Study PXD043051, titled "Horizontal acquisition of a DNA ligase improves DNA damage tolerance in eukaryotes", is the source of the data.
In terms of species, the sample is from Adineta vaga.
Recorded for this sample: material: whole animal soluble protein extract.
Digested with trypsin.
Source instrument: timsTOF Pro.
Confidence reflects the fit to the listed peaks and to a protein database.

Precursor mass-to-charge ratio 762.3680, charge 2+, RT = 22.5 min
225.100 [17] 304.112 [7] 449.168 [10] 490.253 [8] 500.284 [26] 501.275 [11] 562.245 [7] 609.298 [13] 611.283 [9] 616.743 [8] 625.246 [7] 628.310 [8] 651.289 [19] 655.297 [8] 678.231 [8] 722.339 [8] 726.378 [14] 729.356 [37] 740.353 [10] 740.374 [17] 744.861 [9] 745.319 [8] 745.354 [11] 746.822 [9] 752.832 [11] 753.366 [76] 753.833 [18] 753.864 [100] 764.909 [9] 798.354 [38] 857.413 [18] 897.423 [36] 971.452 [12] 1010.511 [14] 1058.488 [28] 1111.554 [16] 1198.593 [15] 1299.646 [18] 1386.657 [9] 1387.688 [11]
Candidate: HSTSTIVFTNTC[Carbamidomethyl]R (0.99)
Chemical formula: C63H102N20O22S
Theoretical neutral mass: 1522.7198 Da
Share of listed intensity explained: 54%
Neutral mass: 1522.721 Da
Termini: one end was not made by the enzyme
Annotation:
ion	m/z
b2	225.100
b6-H2O	609.298
y5	651.289
b7	726.378
precursor-H2O^2	753.366
precursor-NH3^2	753.864
y6	798.354
y7	897.423
y8	1010.511
y9	1111.554
y10	1198.593
y11	1299.646
y12	1386.657